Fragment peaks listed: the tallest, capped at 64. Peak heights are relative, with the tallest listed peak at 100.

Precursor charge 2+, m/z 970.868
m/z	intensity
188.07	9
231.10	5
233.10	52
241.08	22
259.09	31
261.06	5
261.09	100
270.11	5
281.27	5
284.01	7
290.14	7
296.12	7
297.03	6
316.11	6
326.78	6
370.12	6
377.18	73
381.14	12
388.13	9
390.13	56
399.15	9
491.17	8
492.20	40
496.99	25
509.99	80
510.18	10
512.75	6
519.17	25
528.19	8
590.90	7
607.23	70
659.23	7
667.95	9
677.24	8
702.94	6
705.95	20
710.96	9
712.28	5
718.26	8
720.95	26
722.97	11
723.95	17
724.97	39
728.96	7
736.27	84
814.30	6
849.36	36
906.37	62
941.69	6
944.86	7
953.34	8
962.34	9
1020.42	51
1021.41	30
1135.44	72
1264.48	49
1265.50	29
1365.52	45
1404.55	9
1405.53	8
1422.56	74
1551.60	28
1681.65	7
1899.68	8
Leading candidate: MEEEGTEDNGLEDDSRD
Confidence: near certain, 99%
Mods: none
Intensity explained: 69%
Source protein: Scaffold attachment factor B2 (SAFB2, Q14151)
Position in protein: 95-111
Measured neutral mass: 1939.721 Da
Residues the ladder does not order: M1-E2, R16-D17
Interpreted peaks: {"internal TE": 231.10, "a2": 233.10, "internal EE-18": 241.08, "internal EE": 259.09, "b2": 261.09, "y2": 290.14, "internal EEG": 316.11, "internal EEE-18": 370.12, "y3": 377.18, "internal EEE": 388.13, "b3": 390.13, "y4": 492.20, "b4": 519.17, "y5": 607.23, "b6-18": 659.23, "b6": 677.24, "y6-18": 718.26, "y6": 736.27, "y7": 849.36, "y8": 906.37, "precursor-17^2": 962.34, "y9": 1020.42, "y10": 1135.44, "y11": 1264.48, "y12": 1365.52, "y13-18": 1404.55, "y13-17": 1405.53, "y13": 1422.56, "y14": 1551.60}

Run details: The sample comes from Homo sapiens. Fragmentation: HCD.